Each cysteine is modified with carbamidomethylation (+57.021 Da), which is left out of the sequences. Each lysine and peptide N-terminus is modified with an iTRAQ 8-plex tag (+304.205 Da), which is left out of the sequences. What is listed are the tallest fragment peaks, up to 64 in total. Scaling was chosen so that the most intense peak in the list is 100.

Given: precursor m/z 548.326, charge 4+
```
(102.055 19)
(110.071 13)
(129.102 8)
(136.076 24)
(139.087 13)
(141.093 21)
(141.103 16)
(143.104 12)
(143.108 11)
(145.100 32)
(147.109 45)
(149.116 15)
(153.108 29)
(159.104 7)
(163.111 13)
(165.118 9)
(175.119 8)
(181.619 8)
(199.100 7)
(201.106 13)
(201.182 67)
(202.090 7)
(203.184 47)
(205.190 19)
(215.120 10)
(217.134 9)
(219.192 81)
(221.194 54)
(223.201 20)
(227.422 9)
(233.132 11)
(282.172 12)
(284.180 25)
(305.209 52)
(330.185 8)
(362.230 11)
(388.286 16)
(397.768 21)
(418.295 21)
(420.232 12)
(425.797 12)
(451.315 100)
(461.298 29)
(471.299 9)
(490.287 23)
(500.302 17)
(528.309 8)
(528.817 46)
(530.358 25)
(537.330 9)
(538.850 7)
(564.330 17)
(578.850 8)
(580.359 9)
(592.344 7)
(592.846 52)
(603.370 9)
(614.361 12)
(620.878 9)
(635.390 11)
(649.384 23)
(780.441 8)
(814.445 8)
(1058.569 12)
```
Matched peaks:
102.055 → Imm-E
175.119 → y1
362.230 → b1
490.287 → b2
603.370 → b3
614.361 → y6
780.441 → b9-NH3²⁺
814.445 → y8
1058.569 → y10
Best hit: GQLPKPFAEGPLATR
Estimated confidence: fairly confident, 90%
Other possibilities: -
Modified residues: only the fixed ones
Calculated mass: 2189.2782 Da
Matched intensity: 8%
Precursor neutral mass: 2189.275 Da
Residues whose order the peaks leave open: P4-K5, P6-F7, A8-E9, G10-T14

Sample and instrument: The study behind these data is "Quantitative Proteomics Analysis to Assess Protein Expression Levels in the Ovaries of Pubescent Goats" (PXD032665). Sample source (organism): Capra hircus. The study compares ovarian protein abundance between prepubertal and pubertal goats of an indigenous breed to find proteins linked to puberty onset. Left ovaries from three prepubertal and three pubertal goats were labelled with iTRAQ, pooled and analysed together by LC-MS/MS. Conditions of this sample: strain: Anhui white goat; material: ovary; itraq mix: prepubertal and pubertal ovaries. The digestion used trypsin. Run on Q Exactive HF.